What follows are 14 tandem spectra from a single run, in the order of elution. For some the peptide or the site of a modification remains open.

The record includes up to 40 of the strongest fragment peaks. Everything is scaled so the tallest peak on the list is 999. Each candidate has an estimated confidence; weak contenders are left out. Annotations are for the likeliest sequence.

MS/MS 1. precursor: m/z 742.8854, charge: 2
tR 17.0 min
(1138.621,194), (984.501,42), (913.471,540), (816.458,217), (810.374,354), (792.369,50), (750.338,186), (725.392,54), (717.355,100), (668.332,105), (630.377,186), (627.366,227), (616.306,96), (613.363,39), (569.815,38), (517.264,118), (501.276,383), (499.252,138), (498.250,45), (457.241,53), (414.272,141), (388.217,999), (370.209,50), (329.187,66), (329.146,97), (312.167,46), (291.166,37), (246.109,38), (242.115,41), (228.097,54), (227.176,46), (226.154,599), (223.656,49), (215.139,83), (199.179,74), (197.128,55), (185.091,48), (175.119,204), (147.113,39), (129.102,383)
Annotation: 175.119 -> y1 | 228.097 -> b3-H2O | 246.109 -> b3 | 312.167 -> y3-NH3 | 329.146 -> b4-H2O | 457.241 -> y9^2 | 501.276 -> y5 | 569.815 -> y11^2 | 616.306 -> y6 | 717.355 -> y7 | 913.471 -> y9 | 984.501 -> b10 | 1138.621 -> y11
Peptide candidates:
  SGTTPKPVTN(+0.98)ATPGR	0.99
Error: -4.6 ppm

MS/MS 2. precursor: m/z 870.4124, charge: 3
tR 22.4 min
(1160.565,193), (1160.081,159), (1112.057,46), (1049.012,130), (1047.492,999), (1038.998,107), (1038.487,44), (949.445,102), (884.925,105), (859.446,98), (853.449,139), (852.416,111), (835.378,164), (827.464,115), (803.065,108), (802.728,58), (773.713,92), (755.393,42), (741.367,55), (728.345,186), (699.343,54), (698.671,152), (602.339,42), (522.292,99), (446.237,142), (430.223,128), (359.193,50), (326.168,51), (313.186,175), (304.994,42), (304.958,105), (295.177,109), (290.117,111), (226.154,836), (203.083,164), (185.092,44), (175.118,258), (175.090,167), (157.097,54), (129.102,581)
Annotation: 157.097 -> int(SP-CO) | 175.090 -> a2 | 175.118 -> y1 | 185.092 -> int(SP) | 203.083 -> b2 | 226.154 -> int(PK) | 290.117 -> b3 | 295.177 -> int(SPK-H2O) | 313.186 -> int(SPK) | 430.223 -> y7^2 | 446.237 -> y4 | 602.339 -> y5 | 773.713 -> y20^3 | 802.728 -> y21^3 | 803.065 -> y21^3+i | 835.378 -> y14^2 | 859.446 -> y7 | 884.925 -> y15^2 | 949.445 -> y16^2 | 1038.487 -> y18-H2O^2 | 1038.998 -> y18-NH3^2 | 1047.492 -> y18^2 | 1160.081 -> y20^2
Peptide candidates:
  MASPKPVEVHEETAQDQERPSSR picked at isotope +1	0.90

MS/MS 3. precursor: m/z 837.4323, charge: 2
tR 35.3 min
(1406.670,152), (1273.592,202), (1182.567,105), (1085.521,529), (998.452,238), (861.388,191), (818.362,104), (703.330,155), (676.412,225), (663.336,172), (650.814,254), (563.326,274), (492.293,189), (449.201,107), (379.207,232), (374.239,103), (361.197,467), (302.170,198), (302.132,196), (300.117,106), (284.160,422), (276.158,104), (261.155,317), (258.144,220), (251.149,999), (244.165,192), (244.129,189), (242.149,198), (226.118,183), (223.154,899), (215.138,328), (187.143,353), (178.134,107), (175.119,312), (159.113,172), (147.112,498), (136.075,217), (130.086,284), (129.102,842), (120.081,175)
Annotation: 129.102 -> y1-H2O | 130.086 -> y1-NH3 | 147.112 -> y1 | 223.154 -> a2 | 242.149 -> int(LQ) | 244.129 -> y2-NH3 | 251.149 -> b2 | 261.155 -> y2 | 361.197 -> b3-H2O | 374.239 -> y3 | 379.207 -> b3 | 492.293 -> b4 | 563.326 -> b5 | 650.814 -> b11^2 | 676.412 -> b6 | 861.388 -> y7 | 998.452 -> y8 | 1182.567 -> y10
Peptide candidates:
  HLQLAIHNDEELNK	0.75

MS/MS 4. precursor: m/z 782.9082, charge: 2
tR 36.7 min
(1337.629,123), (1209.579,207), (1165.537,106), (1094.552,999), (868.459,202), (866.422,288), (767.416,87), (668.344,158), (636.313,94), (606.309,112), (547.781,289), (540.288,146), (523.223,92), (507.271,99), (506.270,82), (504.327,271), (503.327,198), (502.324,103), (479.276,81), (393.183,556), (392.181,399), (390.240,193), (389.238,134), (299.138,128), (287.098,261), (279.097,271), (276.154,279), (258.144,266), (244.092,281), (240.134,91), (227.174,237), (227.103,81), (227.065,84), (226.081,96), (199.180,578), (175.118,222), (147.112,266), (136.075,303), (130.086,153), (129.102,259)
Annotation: 175.118 -> y1 | 199.180 -> a2 | 227.174 -> b2 | 540.288 -> y4 | 547.781 -> y9^2 | 668.344 -> y5 | 767.416 -> y6 | 868.459 -> y7 | 1094.552 -> y9 | 1209.579 -> y10 | 1337.629 -> y11
Peptide candidates:
  LIQDPETVQHLDR picked at isotope +1	0.99

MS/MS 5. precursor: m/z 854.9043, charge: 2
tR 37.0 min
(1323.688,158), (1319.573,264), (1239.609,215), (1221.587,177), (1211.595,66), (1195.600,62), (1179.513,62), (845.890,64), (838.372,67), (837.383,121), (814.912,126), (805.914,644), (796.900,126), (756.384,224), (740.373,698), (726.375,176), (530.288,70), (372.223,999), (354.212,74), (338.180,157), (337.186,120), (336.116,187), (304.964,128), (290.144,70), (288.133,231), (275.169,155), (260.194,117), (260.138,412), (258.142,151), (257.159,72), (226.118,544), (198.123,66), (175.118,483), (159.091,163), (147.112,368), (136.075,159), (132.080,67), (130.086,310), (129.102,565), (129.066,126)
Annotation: 129.102 -> y1-H2O | 130.086 -> y1-NH3 | 147.112 -> y1 | 159.091 -> imm. W | 198.123 -> int(PQ-CO) | 226.118 -> int(PQ) | 257.159 -> y2-H2O | 258.142 -> y2-NH3 | 260.138 -> a2 | 275.169 -> y2 | 288.133 -> b2 | 354.212 -> y3-H2O | 372.223 -> y3 | 530.288 -> y5 | 756.384 -> y7 | 805.914 -> p-H3PO4^2 | 845.890 -> p-H2O^2 | 1179.513 -> b10 | 1239.609 -> b12-H3PO4 | 1319.573 -> b12-H2O | 1323.688 -> y13-H3PO4
Peptide candidates:
  TWGSVVRS(+79.97)PEGTPQK	0.55
  TWGS(+79.97)VVRSPEGTPQK	0.25

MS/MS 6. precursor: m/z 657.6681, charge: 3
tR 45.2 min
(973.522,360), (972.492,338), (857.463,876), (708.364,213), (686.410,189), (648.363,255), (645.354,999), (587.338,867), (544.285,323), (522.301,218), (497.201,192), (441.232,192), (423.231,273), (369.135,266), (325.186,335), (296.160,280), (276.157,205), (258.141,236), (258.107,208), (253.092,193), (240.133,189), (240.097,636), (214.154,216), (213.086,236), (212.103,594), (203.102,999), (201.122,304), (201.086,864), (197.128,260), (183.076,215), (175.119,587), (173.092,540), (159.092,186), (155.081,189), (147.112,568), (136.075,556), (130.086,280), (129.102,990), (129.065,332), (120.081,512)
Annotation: 120.081 -> imm. F | 173.092 -> a2 | 175.119 -> y1 | 183.076 -> b2-H2O | 201.086 -> b2 | 296.160 -> b3-H2O | 423.231 -> y3 | 522.301 -> y4 | 857.463 -> y7 | 972.492 -> y8
Peptide candidates:
  EAIAEVEQKDPTHVFTR picked at isotope +1	0.90

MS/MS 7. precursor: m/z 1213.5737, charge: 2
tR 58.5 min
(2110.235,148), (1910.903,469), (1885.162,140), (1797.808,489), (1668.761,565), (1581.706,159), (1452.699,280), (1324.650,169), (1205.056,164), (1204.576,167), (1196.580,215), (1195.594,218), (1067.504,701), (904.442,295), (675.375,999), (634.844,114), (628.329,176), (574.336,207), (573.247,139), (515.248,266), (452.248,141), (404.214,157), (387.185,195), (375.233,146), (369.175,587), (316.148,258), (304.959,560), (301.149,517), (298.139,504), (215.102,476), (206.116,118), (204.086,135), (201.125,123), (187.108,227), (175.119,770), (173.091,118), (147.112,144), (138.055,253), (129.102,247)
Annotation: 173.091 -> int(TA) | 175.119 -> y1 | 187.108 -> a2 | 215.102 -> b2 | 298.139 -> b3-H2O | 301.149 -> int(TAQ) | 316.148 -> b3 | 369.175 -> b4-H2O | 375.233 -> y3 | 387.185 -> b4 | 515.248 -> b5 | 574.336 -> y5 | 628.329 -> b6 | 675.375 -> y6 | 904.442 -> y8 | 1067.504 -> y9 | 1195.594 -> y10 | 1204.576 -> p-NH3^2 | 1324.650 -> y11 | 1452.699 -> y12 | 1668.761 -> y14 | 1797.808 -> y15 | 1910.903 -> y16
Peptide candidates:
  DVTAQLESEQEKYNDTAQSLR picked at isotope +1	0.99

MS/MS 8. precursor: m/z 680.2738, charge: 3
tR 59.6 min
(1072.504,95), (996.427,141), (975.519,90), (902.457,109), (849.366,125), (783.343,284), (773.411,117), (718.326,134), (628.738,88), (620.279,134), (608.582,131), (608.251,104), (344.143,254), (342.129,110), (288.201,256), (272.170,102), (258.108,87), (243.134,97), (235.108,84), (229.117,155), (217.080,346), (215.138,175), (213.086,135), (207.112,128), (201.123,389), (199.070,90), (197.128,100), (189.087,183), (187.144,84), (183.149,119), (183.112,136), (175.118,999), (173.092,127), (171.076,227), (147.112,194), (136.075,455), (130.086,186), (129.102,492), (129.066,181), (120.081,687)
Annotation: 136.075 -> imm. Y | 175.118 -> y1 | 189.087 -> a2 | 199.070 -> b2-H2O | 217.080 -> b2 | 608.251 -> y15^3 | 608.582 -> y15^3+i | 620.279 -> y5 | 783.343 -> y6
Peptide candidates:
  TDMDNQIVVSDYAQMDR with a calcium ion in place of two protons (+37.947 Da) (unlocalised)	0.40

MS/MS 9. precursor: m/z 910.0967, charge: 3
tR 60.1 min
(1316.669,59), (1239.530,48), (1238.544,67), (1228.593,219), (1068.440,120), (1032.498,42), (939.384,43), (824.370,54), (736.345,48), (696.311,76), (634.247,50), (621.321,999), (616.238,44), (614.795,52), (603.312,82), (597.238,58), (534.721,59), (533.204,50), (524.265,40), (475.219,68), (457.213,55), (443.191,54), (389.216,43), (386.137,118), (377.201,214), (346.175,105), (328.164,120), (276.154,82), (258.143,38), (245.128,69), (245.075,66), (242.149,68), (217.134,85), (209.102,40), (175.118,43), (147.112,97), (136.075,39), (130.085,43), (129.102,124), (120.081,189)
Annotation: 120.081 -> imm. F | 129.102 -> y1-H2O | 130.085 -> y1-NH3 | 147.112 -> y1 | 209.102 -> b2 | 534.721 -> b9^2 | 597.238 -> b5 | 614.795 -> y10^2 | 696.311 -> b6 | 824.370 -> b7 | 939.384 -> b8 | 1068.440 -> b9 | 1228.593 -> y10 | 1238.544 -> b11
Peptide candidates:
  HAC(+57.02)VEVQDEVAFIPNDVHFEKDK picked at isotope +2	0.90

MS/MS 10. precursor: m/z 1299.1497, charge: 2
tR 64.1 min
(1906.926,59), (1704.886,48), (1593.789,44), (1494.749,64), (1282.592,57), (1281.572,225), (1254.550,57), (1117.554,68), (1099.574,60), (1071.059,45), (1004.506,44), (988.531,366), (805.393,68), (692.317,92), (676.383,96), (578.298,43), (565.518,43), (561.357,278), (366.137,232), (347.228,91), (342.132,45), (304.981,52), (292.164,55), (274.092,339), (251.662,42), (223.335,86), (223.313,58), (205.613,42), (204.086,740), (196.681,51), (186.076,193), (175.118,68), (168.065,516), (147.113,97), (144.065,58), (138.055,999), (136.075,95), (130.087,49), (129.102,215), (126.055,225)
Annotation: 129.102 -> y1-H2O | 130.087 -> y1-NH3 | 136.075 -> imm. Y | 147.113 -> y1 | 347.228 -> y3 | 561.357 -> y5 | 676.383 -> y6 | 692.317 -> b6 | 805.393 -> b7 | 988.531 -> y9 | 1004.506 -> b9 | 1099.574 -> y10-H2O | 1117.554 -> y10 | 1494.749 -> y13 | 1593.789 -> y14
Peptide candidates:
  GIYKDDIAQVDYVEPSQN(+0.98)TISLK	0.90
Error: -2.3 ppm

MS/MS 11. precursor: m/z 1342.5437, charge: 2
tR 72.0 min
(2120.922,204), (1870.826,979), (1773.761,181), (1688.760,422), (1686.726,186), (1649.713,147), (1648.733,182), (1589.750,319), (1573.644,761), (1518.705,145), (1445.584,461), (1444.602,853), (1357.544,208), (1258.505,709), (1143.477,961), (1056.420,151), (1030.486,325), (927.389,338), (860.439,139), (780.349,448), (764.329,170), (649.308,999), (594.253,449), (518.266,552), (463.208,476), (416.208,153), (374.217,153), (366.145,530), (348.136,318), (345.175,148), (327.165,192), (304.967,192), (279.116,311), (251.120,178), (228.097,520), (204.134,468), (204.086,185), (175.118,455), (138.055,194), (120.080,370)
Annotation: 120.080 -> imm. F | 175.118 -> y1 | 251.120 -> a2 | 279.116 -> b2 | 348.136 -> b3-H2O | 366.145 -> b3 | 374.217 -> y3 | 518.266 -> y5 | 649.308 -> y6 | 764.329 -> y7 | 927.389 -> y8 | 1143.477 -> y10 | 1258.505 -> y11 | 1357.544 -> y12 | 1444.602 -> y13 | 1573.644 -> y14 | 1686.726 -> y15 | 1773.761 -> y16 | 1870.826 -> y17
Peptide candidates:
  MFSMSDNPSLESVDSEYDMGSAQR picked at isotope +1	0.95

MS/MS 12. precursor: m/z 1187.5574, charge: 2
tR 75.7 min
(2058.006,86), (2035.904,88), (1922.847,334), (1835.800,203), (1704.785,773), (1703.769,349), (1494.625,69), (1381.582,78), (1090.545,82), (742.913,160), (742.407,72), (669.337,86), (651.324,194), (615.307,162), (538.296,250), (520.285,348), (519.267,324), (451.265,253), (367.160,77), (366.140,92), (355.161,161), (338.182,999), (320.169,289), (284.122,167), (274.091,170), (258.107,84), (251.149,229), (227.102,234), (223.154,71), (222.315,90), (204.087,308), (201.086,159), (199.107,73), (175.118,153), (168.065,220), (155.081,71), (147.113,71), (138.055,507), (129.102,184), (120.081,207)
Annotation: 175.118 -> y1 | 223.154 -> int(LH-CO) | 251.149 -> int(LH) | 320.169 -> b3-H2O | 338.182 -> b3 | 451.265 -> b4 | 519.267 -> y5 | 520.285 -> b5-H2O | 538.296 -> b5 | 651.324 -> b6-H2O | 669.337 -> b6 | 1703.769 -> y15 | 1704.785 -> y15+i
Peptide candidates:
  SLHLSMPIITEEEEEDMGGVR picked at isotope +2	0.90

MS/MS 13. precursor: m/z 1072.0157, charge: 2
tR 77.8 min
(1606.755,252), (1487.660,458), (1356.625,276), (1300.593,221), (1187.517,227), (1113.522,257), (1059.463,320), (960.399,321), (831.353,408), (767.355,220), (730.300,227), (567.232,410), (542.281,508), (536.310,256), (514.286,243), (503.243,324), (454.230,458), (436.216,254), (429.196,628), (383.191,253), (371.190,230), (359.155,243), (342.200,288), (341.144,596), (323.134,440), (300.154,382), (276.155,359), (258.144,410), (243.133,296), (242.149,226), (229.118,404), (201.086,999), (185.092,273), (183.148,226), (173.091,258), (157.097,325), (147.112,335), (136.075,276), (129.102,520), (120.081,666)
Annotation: 120.081 -> imm. F | 129.102 -> y1-H2O | 147.112 -> y1 | 173.091 -> a2 | 201.086 -> b2 | 229.118 -> int(EV) | 243.133 -> int(EL) | 258.144 -> y2-H2O | 276.155 -> y2 | 300.154 -> b3 | 342.200 -> int(VEL) | 429.196 -> b4 | 514.286 -> a5 | 536.310 -> y4 | 542.281 -> b5 | 1356.625 -> y11 | 1487.660 -> y12
Peptide candidates:
  AEVELIMDKGDEFEFLEK picked at isotope +1	0.99

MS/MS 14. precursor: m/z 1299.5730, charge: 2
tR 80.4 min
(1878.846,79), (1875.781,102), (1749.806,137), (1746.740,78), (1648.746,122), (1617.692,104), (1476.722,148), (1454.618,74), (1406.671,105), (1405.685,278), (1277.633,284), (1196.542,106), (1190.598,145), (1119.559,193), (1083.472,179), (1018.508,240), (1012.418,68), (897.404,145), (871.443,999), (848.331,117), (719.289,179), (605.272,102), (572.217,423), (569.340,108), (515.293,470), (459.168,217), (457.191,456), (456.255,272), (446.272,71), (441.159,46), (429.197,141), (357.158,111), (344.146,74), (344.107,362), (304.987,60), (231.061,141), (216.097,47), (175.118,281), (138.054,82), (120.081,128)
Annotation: 120.081 -> imm. F | 175.118 -> y1 | 605.272 -> b6-H2O | 897.404 -> y7 | 1012.418 -> y8 | 1083.472 -> y9 | 1196.542 -> y10 | 1454.618 -> y12 | 1617.692 -> y13 | 1746.740 -> y14 | 1875.781 -> y15
Peptide candidates:
  VFGTSMVEEYEEIADSQYQSER picked at isotope +1	0.90

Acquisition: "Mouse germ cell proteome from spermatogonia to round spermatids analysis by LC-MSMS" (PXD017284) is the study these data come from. The sample was prepared from Mus musculus. Sample details: material: male germ cells; fraction: fraction 1. Protein cleavage by trypsin. Which instrument and fragmentation? Q Exactive HF and HCD.